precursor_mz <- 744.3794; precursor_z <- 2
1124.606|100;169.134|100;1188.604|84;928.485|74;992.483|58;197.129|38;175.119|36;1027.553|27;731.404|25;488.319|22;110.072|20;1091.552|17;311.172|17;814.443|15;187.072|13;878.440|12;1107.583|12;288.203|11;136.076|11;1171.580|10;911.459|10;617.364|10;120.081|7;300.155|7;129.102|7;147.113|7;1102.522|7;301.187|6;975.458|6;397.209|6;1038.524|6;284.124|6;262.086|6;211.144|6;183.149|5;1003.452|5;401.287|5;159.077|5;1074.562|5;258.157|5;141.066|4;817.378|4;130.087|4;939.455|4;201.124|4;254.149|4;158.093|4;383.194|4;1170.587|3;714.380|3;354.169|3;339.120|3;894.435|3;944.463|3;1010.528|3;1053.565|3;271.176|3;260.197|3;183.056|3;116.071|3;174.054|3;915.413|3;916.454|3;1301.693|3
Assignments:
m/z 175.119: y1
m/z 288.203: y2
m/z 401.287: y3
m/z 488.319: y4
m/z 617.364: y5
m/z 731.404: y6
m/z 878.440: y7
m/z 992.483: y8
m/z 1091.552: y9
m/z 1188.604: y10
m/z 1301.693: y11
m/z 187.072: b2
m/z 300.155: b3
m/z 397.209: b4
m/z 158.093: y1-NH3
m/z 271.176: y2-NH3
m/z 714.380: y6-NH3
m/z 814.443: y7-CH4SO
m/z 928.485: y8-CH4SO
m/z 975.458: y8-NH3
m/z 1027.553: y9-CH4SO
m/z 1124.606: y10-CH4SO
m/z 1170.587: y10-H2O
m/z 1171.580: y10-NH3
m/z 159.077: a2
m/z 311.172: int(PVN)
Assignment: ADIPVNM[+15.9949]NESLLR 99%
Modified residues: oxidation on M7
Formula: C62H106N18O22S
Monoisotopic mass: 1486.7450 Da
Backbone bonds with an ion: 11 of 12

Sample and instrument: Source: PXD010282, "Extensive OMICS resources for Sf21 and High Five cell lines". The study's record names Spodoptera frugiperda and Trichoplusia ni. Experimental condition: strain: Sf21; material: cells; extract: tryptic peptides, high pH reversed-phase prefractionated; method: MaxQuant Andromeda peak list, HCD FTMS. Enzyme used for proteolysis: trypsin. The software merged each recognised isotope cluster into one peak at charge 1.